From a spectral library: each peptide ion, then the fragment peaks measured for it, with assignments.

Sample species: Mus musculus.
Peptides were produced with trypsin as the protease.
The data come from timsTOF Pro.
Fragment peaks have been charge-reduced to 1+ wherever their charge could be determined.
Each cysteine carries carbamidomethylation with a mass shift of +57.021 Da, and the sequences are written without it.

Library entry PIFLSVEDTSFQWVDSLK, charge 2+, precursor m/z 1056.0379
<peaks>
2576.178;6
2390.092;1
2276.064;2
2160.048;4
2114.483;1
2111.063;100 parent
2093.052;6
1900.936;3 y16
1542.813;2
1454.681;1 y12
1427.793;1
1327.725;3
1325.635;1 y11
1229.665;2
1200.659;1
1059.008;2
1058.617;1
1022.523;2 y8
901.466;2 b8
875.458;2 y7
786.440;4 b7
747.402;2 y6
657.397;2 b6
639.384;4 b6-H2O
565.299;1
561.325;1 y5
558.327;3 b5
471.296;3 b4
462.254;2 y4
443.304;1 a4
358.210;5 b3
</peaks>
Posterior probability: 99%

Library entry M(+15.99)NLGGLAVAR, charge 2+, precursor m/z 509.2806
<peaks>
1347.739;4
1281.611;8
1206.666;6
1117.577;5
1015.536;8
1000.529;5
928.495;13
927.509;24
923.502;3
888.167;4
887.445;4
881.483;6
880.492;3
870.519;9 y9
853.485;6 y9-NH3
841.370;6
817.465;100
770.447;5
766.458;4
765.190;4
756.467;20 y8
745.458;10
728.443;4
708.647;4
704.381;33
702.136;4
689.329;7
657.364;5
655.323;5 b7-H2O
643.388;87 y7
640.352;9
625.372;5
619.095;5
596.290;5
595.295;5
586.368;26 y6
584.323;10
575.342;15
569.326;7 y6-NH3
568.813;5
545.340;10
540.261;7
529.342;6 y5
502.251;7
492.254;5
485.260;17
471.245;5
468.755;7
462.255;10
446.268;9
444.246;5
423.696;4
421.245;6
416.253;9 y4
375.167;4 b3
372.177;11
369.256;4
356.215;5
354.154;4
342.227;5
333.185;4
296.198;3
296.157;3
258.147;5
</peaks>
Posterior probability: 99%

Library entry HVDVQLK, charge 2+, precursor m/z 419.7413
<peaks>
739.398;1
732.947;2
716.371;2
712.381;4
710.376;3
708.368;2
701.419;37 y6
692.370;8 b6
675.347;3 b6-NH3
664.380;2 a6
658.347;2
647.348;9
643.322;2
631.358;3
602.351;40 y5
593.298;5
593.015;3
579.287;73 b5
562.264;4 b5-NH3
561.278;4 b5-H2O
555.312;9
551.291;14 a5
544.261;9
534.259;3
519.286;6
487.326;7 y4
473.241;4
468.256;68
463.188;5
462.209;5
456.247;8 internal DVQL
451.229;100 b4
450.245;7
442.226;17 internal VDVQ
423.235;40 a4
406.292;4
401.257;4
388.258;3 y3
371.227;24 y3-NH3
370.245;6 y3-H2O
352.160;65 b3
343.158;23 internal DVQ
334.149;16 b3-H2O
331.196;4
329.156;3
325.200;4
314.169;10 internal VDV
303.201;3
270.180;4
260.195;6 y2
258.636;4
249.098;2
237.134;17 b2
236.156;1
233.165;2
228.132;1 internal VQ
215.619;2
215.106;1
209.140;10 a2
197.129;3
196.144;3
187.107;2
</peaks>
Posterior probability: 99%